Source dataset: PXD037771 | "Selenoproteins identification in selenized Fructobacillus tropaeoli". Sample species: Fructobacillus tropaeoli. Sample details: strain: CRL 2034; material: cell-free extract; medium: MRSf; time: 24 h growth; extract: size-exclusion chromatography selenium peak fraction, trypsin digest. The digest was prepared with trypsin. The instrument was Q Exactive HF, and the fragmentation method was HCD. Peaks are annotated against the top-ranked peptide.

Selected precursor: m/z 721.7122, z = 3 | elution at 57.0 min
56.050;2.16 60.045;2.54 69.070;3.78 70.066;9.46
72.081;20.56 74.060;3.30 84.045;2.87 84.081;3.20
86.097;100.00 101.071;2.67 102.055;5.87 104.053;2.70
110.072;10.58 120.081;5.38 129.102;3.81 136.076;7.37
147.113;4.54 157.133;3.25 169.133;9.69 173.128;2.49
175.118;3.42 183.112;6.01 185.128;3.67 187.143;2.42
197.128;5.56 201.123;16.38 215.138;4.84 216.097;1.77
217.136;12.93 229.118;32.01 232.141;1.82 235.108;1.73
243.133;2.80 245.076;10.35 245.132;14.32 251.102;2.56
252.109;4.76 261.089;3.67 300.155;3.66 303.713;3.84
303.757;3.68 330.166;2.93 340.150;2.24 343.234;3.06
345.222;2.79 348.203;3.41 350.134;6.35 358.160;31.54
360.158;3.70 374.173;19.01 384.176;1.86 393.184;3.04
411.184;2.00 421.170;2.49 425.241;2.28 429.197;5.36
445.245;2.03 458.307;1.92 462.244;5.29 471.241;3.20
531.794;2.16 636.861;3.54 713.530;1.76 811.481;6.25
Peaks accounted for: 175.118 = y1, 345.222 = y3, 458.307 = y4, 811.481 = y8, 531.794 = y10++, 636.861 = y12++, 229.118 = b2, 358.160 = b3, 471.241 = b4, 340.150 = b3-H2O, 201.123 = a2, 330.166 = a3, 157.133 = internal-LA-CO, 185.128 = internal-LA, 215.138 = internal-EL-CO, 235.108 = internal-YA, 243.133 = internal-EL, 245.076 = internal-DE, 252.109 = internal-HN, 300.155 = internal-LAD, 348.203 = internal-PLH, 350.134 = internal-ADY, 421.170 = internal-ADYA, 429.197 = internal-DELA, 445.245 = internal-YAPL, 462.244 = internal-PLHN, 70.066 = P immonium, 84.045 = E-H2O immonium, 86.097 = L/I immonium, 102.055 = E immonium, 110.072 = H immonium, 136.076 = Y immonium
Proposed sequence: IDELADYAPLHNPANALGIR
Confidence: 90%
Elemental formula: C96H151N27O30; Precursor mass error: +1.3 ppm; Cleavages seen: 9 of 19; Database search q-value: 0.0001; Species: Fructobacillus tropaeoli; Order not shown by the fragments: I1-D2, A5-A8, P9-L10, H11-N12, P13-A16, G18-I19